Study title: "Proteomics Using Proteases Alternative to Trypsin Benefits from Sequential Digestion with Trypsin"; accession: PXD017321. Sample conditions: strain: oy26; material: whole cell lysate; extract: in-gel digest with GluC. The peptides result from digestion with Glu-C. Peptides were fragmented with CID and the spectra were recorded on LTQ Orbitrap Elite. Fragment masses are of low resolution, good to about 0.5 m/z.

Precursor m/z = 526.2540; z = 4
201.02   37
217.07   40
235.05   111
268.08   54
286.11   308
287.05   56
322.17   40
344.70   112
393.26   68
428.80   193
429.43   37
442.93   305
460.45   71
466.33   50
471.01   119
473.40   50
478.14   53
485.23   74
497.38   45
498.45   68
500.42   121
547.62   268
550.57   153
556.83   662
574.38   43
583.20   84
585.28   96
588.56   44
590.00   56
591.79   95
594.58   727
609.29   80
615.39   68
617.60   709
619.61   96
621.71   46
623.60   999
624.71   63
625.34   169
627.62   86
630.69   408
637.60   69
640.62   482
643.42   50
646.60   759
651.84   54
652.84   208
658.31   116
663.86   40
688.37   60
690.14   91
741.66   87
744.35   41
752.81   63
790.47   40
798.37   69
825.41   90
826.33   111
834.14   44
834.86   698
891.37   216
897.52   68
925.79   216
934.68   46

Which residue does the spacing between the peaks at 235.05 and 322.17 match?
Gap: 87.12 | Match: serine (S) | Residue mass: 87.03

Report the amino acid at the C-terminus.
It is glutamate (E).

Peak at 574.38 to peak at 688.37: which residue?
The two peaks differ by 113.99; this matches asparagine (N), residue mass 114.04.

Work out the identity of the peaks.
623.60 is b16(3+), 594.58 is b15(3+), 834.86 is b14(2+), 556.83 is b14(3+), 442.93 is b8(2+), 891.37 is b15(2+), 500.42 is b9(2+), 344.70 is b6(2+), 235.05 is y2, 393.26 is b7(2+), 752.81 is b13(2+), 688.37 is b6, 934.68 is b16(2+), 574.38 is b5, 322.17 is y3, 217.07 is y2-H2O

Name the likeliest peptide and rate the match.
- ADIHHNPVDVYRSYISSE: firm

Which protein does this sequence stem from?
Probable arginine--tRNA ligase, cytoplasmic (mrs1, O74781), residues 26 to 43.